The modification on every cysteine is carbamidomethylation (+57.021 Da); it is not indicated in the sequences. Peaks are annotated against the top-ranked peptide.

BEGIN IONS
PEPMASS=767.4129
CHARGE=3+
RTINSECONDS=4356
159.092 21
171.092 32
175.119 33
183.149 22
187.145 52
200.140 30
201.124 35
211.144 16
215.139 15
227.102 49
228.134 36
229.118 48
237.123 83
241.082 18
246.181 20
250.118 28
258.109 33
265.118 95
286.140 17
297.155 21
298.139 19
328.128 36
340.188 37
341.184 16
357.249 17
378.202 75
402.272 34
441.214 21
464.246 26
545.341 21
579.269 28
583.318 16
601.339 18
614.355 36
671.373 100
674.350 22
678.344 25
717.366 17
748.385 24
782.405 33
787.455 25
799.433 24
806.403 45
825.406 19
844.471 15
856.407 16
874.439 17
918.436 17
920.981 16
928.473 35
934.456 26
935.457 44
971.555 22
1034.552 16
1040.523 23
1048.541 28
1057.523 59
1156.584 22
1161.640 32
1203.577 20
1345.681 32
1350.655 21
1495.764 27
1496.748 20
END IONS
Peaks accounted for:
246.18 → y2 +VK
402.27 → y4 +GV
614.36 → y6 +PD
671.37 → y7 +G
799.43 → y8 +Q
928.47 → y9 +E
1057.52 → y10 +E
1156.58 → y11 +V
1495.76 → y14 +PEL
748.39 → y14++
265.12 → b2 +TY
378.20 → b3 +L
782.41 → y8-NH3
674.35 → b7-H2O
237.12 → a2
228.13 → int. IGG
340.19 → int. IPE
Sequences that fit: {"TYLIGGSIPELVEEQGPDGVVK": "high, 90%"}
PTMs: none; Chemical formula: C103H166N24O35; Calculated mass: 2299.1947 Da; Explained intensity: 39%; Bond coverage: 11 of 21; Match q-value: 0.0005; Protein match: CN hydrolase domain-containing protein (BJF96_g7146, A0A2J8BXV0); Species: Verticillium dahliae; Precursor neutral mass: 2299.217 Da; Order taken from the database: T1-Y2, I4-I8, P9-L11, P17-D18, G19-V20, V21-K22

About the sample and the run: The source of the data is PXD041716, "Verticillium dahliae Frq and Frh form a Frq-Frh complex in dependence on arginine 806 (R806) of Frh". Sample source (organism): Verticillium dahliae JR2. Recorded for this sample: strain: JR2; material: mycelium; medium: simulated xylem medium (liquid); time: 2 days. Digest: trypsin. Spectra from Q Exactive HF, fragmentation method HCD.